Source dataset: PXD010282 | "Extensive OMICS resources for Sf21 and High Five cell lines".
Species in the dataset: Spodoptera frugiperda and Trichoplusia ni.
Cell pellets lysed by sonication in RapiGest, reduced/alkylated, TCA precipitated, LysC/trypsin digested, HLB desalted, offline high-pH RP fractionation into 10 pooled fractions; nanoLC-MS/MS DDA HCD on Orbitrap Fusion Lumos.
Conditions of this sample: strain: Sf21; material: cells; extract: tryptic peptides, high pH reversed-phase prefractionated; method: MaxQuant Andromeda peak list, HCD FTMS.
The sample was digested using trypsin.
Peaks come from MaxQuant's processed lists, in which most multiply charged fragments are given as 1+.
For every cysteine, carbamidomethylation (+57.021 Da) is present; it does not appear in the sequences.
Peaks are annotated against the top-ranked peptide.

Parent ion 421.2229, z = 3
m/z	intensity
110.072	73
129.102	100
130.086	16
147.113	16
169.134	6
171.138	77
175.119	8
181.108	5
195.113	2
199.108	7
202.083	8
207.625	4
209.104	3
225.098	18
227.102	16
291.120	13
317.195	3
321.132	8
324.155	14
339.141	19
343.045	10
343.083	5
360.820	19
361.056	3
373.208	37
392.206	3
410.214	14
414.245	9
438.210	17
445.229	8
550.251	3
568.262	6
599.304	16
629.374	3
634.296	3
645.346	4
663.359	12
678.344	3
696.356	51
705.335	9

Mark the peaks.
m/z 147.113: y1 +K
m/z 373.208: y3 +PE
m/z 599.304: y5 +PE
m/z 696.356: y6 +P
m/z 225.098: b2 +HS
m/z 339.141: b3 +N
m/z 438.210: b4 +V
m/z 663.359: b6 +KP
m/z 445.229: b8++ +PE
m/z 129.102: y1-H2O
m/z 130.086: y1-NH3
m/z 678.344: y6-H2O
m/z 321.132: b3-H2O
m/z 645.346: b6-H2O
m/z 410.214: a4
m/z 195.113: PP internal
m/z 199.108: PE-CO internal
m/z 202.083: SN internal
m/z 227.102: PE internal
m/z 324.155: PPE internal
m/z 550.251: PPEPE internal
m/z 110.072: imm. H

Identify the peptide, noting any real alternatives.
HSNVKPPEPEK
Est. probability: 99%
Other possibilities: none

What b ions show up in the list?
b2, b3, b4, b6 and b8.

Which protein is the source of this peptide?
SFRICE_016220 (SFRICE_016220, A0A2H1W2I8, Spodoptera frugiperda), residues 69 to 79; it is shared, with other genes numbering 1.